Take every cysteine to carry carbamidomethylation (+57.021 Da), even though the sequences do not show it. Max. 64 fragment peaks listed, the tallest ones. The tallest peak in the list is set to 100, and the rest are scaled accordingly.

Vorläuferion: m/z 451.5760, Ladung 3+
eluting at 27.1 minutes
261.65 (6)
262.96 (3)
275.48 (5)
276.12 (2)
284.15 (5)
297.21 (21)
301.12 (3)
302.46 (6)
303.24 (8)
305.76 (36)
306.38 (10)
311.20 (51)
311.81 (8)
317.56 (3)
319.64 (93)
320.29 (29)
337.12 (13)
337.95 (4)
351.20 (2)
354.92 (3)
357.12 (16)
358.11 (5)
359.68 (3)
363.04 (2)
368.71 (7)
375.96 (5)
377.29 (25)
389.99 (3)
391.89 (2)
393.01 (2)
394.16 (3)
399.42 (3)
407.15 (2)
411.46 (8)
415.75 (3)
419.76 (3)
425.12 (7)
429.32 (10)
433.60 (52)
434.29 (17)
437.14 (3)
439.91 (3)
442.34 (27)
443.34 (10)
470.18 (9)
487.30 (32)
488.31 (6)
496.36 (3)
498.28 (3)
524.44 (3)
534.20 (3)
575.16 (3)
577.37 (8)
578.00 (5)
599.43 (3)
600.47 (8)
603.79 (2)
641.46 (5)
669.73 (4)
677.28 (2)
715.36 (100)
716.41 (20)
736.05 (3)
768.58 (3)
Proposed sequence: AQRNPADLPWGK
Chance of being right: 99%
Other possibilities: -
Modified residues: none | Chemical formula: C60H93N19O17 | Precursor mass error: +4.8 ppm | Intensity explained: 50% | Backbone bonds with an ion: 5 of 11 | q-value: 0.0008 | Measured neutral mass: 1351.706 Da | Order not shown by the fragments: A1-Q2, R3-N4, P5-A6, P9-K12
Labelled peaks:
261.65 (6) "unassigned"
262.96 (3) "unassigned"
275.48 (5) "unassigned"
276.12 (2) "unassigned"
284.15 (5) "unassigned"
297.21 (21) "unassigned"
301.12 (3) "unassigned"
302.46 (6) "unassigned"
303.24 (8) "unassigned"
305.76 (36) "unassigned"
306.38 (10) "unassigned"
311.20 (51) "unassigned"
311.81 (8) "unassigned"
317.56 (3) "unassigned"
319.64 (93) "b6++"
320.29 (29) "unassigned"
337.12 (13) "unassigned"
337.95 (4) "unassigned"
351.20 (2) "unassigned"
354.92 (3) "unassigned"
357.12 (16) "unassigned"
358.11 (5) "unassigned"
359.68 (3) "unassigned"
363.04 (2) "unassigned"
368.71 (7) "unassigned"
375.96 (5) "unassigned"
377.29 (25) "b7++"
389.99 (3) "unassigned"
391.89 (2) "unassigned"
393.01 (2) "unassigned"
394.16 (3) "unassigned"
399.42 (3) "unassigned"
407.15 (2) "unassigned"
411.46 (8) "unassigned"
415.75 (3) "unassigned"
419.76 (3) "unassigned"
425.12 (7) "unassigned"
429.32 (10) "unassigned"
433.60 (52) "b8++"
434.29 (17) "unassigned"
437.14 (3) "unassigned"
439.91 (3) "unassigned"
442.34 (27) "y8++ or a4"
443.34 (10) "unassigned"
470.18 (9) "b4"
487.30 (32) "y4"
488.31 (6) "y4 isotope"
496.36 (3) "unassigned"
498.28 (3) "unassigned"
524.44 (3) "unassigned"
534.20 (3) "unassigned"
575.16 (3) "unassigned"
577.37 (8) "y10++"
578.00 (5) "unassigned"
599.43 (3) "unassigned"
600.47 (8) "y5"
603.79 (2) "unassigned"
641.46 (5) "unassigned"
669.73 (4) "unassigned"
677.28 (2) "unassigned"
715.36 (100) "y6"
716.41 (20) "y6 isotope"
736.05 (3) "unassigned"
768.58 (3) "unassigned"

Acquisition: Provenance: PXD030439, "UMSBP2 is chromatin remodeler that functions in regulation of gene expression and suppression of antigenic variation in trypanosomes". Sample source (organism): Trypanosoma brucei. The sample: material: cell lysate; treatment: affinity pull-down with TbUMSBP2 bait; extract: high-salt eluate, SDS-PAGE gel band, tryptic digest. The sample was digested using trypsin. For these measurements the instrument was LTQ Orbitrap and fragmentation was done by CID. Fragment masses are of low resolution, good to about 0.5 m/z.